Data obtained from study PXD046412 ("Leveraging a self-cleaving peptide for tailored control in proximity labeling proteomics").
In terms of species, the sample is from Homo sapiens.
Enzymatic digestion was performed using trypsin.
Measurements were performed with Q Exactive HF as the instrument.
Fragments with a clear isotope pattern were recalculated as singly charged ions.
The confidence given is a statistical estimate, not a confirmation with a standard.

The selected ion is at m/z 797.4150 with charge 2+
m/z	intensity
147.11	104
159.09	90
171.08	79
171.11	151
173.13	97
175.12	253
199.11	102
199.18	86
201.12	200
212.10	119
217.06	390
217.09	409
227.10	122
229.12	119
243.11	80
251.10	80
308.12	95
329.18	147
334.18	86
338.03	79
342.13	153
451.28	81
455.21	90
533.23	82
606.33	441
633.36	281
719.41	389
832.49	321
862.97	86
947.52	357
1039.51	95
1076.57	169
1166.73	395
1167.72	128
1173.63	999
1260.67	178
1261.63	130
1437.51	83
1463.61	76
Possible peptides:
1) LGYSPEDIIGNIFR 99%
Precursor error: -2.8 ppm
Bonds covered: 9 of 13
Protein match: Replication factor C subunit 2 (RFC2, P35250)
Protein positions: 288-301
Precursor neutral mass: 1592.815 Da
Fragment matches: 171.11 b2 | 175.12 y1 | 199.11 int(PE-CO) | 201.12 int(DI-CO) | 227.10 int(PE) | 229.12 int(DI) | 251.10 int(YS) | 308.12 int(GYS) | 334.18 b3 | 342.13 int(PED) | 455.21 int(PEDI) | 606.33 y5 | 719.41 y6 | 832.49 y7 | 947.52 y8 | 1076.57 y9 | 1173.63 y10 | 1260.67 y11